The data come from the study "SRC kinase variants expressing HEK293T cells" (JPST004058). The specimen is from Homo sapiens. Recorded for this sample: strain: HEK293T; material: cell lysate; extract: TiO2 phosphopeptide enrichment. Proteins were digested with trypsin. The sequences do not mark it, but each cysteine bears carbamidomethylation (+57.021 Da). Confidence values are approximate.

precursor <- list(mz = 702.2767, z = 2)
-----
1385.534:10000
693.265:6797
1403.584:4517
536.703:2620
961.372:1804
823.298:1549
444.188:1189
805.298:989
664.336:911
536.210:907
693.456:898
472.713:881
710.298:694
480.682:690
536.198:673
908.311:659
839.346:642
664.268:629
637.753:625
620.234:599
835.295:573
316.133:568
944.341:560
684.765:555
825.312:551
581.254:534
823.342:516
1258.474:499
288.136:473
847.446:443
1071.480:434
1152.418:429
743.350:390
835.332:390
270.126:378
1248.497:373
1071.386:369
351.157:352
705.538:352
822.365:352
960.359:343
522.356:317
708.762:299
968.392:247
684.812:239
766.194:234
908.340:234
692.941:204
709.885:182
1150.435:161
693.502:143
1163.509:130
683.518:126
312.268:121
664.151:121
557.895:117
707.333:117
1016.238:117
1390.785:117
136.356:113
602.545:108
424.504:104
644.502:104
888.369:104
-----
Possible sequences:
#1 EWQHEEFY(+79.97)R (confidence 99%)
Mods: phosphorylation on Y8 | Error: +3.2 ppm | Share of listed intensity explained: 32% | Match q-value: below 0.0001 | Protein match: Heat shock protein 75 kDa, mitochondrial (TRAP1, Q12931) | Position in protein: 308-316 | Protein's organism: Homo sapiens
Peak labels:
  288.136 a2
  316.133 b2
  444.188 b3
  480.682 y6++
  536.198 y7-NH3++
  581.254 b4
  637.753 y8++
  693.265 precursor-H2O++
  710.298 b5
  805.298 y5-H2O
  823.298 y5
  839.346 b6
  960.359 y6
  968.392 b7-H2O
  1071.386 y7-NH3